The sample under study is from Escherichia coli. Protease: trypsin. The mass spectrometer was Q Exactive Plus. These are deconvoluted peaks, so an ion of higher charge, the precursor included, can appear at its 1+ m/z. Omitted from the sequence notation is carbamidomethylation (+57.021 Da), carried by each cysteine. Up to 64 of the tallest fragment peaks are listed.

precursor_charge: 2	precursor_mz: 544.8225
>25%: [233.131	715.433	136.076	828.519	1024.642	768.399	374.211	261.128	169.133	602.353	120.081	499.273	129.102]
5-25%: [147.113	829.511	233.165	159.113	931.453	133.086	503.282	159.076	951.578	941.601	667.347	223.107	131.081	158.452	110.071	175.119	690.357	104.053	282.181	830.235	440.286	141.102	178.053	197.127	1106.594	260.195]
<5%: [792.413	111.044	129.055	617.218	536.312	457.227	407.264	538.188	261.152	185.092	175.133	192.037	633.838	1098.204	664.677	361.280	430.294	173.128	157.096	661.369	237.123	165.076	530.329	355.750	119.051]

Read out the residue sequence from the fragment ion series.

Since the precursor at m/z 544.8225 has charge 2+, its neutral mass is 1087.630 Da.

y series (read from the C-terminus; start 19.018, water plus a proton):
y1 147.113: +128.095 = K
y ion 503.282: +356.169 = an unread stretch
y ion 602.353: +99.071 = V
y ion 715.433: +113.080 = L/I
y ion 828.519: +113.086 = L/I
y ion 941.601: +113.082 = L/I
From the final y ion to the whole peptide (MH+): 147.04 = M(+15.99)

b series, N-terminal end first, starting from the mass of a proton (1.007):
b2 261.128: +260.121 = a mass that would fit L/I + M(+15.99), or P + Y
b3 374.211: +113.083 = L/I

The steps fix M[Oxidation]LLLV[356.169]K, where a mass stands for residues that they leave open. I and L are not distinguished.

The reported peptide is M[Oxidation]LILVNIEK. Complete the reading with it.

NIE weighs 356.170, for the gap of 356.169.
The peptide's calculated mass is 1087.631 Da.

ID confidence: 98%
Labelled peaks: [(104.053, "M immonium"), (129.102, "y1-H2O"), (147.113, "y1"), (197.127, "b2-CH4SO"), (233.131, "a2"), (261.128, "b2"), (374.211, "b3"), (440.286, "internal ILVN"), (503.282, "y4"), (536.312, "prec-NH3++"), (602.353, "y5"), (715.433, "y6"), (828.519, "y7"), (941.601, "y8")]